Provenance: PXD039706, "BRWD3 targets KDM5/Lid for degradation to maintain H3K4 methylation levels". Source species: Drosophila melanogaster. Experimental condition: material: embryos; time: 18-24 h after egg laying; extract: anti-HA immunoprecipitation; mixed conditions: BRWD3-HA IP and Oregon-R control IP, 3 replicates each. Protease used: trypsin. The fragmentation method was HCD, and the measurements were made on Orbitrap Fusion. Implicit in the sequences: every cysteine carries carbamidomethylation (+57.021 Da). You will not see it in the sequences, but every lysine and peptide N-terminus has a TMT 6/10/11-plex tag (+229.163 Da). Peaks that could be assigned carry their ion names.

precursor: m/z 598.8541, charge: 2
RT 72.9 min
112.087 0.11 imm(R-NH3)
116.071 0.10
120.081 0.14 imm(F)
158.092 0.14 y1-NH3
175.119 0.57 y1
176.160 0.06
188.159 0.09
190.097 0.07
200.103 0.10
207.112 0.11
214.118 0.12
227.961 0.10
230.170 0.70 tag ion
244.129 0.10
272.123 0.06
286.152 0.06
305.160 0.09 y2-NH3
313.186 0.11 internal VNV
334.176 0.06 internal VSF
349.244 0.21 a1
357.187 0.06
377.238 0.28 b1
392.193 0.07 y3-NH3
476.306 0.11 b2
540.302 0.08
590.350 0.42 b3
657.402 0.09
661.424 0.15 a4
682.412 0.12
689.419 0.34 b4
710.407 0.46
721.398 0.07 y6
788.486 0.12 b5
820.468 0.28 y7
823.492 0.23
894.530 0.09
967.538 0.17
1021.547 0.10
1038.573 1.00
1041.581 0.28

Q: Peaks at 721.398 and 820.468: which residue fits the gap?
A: The residue matching the gap of 99.070 is valine (V), residue mass 99.068.

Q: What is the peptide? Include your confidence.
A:
- FVNVVSFR 0.99

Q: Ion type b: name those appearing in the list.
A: b1, b2, b3, b4 and b5.

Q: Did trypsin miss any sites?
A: The peptide contains none.

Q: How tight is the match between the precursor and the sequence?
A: Calculation gives m/z 598.8531, hence an error of +1.7 ppm.